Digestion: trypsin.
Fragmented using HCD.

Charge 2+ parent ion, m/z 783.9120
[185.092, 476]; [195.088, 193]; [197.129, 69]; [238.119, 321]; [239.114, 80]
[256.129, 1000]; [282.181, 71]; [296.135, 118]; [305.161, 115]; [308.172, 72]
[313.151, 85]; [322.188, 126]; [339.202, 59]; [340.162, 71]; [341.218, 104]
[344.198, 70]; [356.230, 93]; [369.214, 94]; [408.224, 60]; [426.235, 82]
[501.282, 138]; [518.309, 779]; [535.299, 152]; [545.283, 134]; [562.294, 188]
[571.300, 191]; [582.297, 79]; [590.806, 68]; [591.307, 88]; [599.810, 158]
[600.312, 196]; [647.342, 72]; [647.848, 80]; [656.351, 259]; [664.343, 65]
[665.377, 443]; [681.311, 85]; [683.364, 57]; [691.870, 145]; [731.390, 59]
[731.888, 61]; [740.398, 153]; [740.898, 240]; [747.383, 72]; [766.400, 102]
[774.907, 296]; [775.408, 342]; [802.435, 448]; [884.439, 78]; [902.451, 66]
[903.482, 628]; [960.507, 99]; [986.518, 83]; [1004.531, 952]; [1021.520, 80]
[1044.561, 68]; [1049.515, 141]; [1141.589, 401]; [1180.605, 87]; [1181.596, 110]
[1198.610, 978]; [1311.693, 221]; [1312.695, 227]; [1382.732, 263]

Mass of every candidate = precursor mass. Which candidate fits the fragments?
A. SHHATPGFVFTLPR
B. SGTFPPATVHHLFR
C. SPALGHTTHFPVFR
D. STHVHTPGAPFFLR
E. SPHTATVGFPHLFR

C, which is SPALGHTTHFPVFR.

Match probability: 0.99
Peaks accounted for: {"y2+": 322.188, "y4+": 518.309, "y5+": 665.377, "y6+": 802.435, "y7+": 903.482, "y8+": 1004.531, "y9+": 1141.589, "y9++": 571.300, "y10+": 1198.610, "y10++": 599.810, "y11+": 1311.693, "y11++": 656.351, "y12+": 1382.732, "y12++": 691.870, "y13++": 740.398, "b2+": 185.092, "b3+": 256.129, "b4+": 369.214, "b5+": 426.235, "b7+": 664.343, "b9+": 902.451, "b10+": 1049.515, "y2-NH3+": 305.161, "y4-NH3+": 501.282, "y8-H2O+": 986.518, "y9-H2O++": 562.294, "y10-H2O+": 1180.605, "y10-H2O++": 590.806, "y11-H2O++": 647.342, "y13-H2O++": 731.390, "y13-NH3++": 731.888, "b3-H2O+": 238.119, "b5-H2O+": 408.224, "b6-H2O+": 545.283, "b8-H2O+": 747.383, "b9-H2O+": 884.439, "a4+": 341.218, "a10+": 1021.520, "precursor-H2O++": 774.907, "int(GH)": 195.088, "int(PV)": 197.129, "int(HT)": 239.114, "int(PAL)": 282.181, "int(GHT)": 296.135, "int(LGH)": 308.172, "int(PALG)": 339.202, "int(HTT)": 340.162, "int(FPV)": 344.198, "y10-H2O++ M+1": 591.307, "y10++ M+1": 600.312, "y11-H2O++ M+1": 647.848, "y13++ M+1": 740.898, "precursor-H2O++ M+1": 775.408, "y11+ M+1": 1312.695}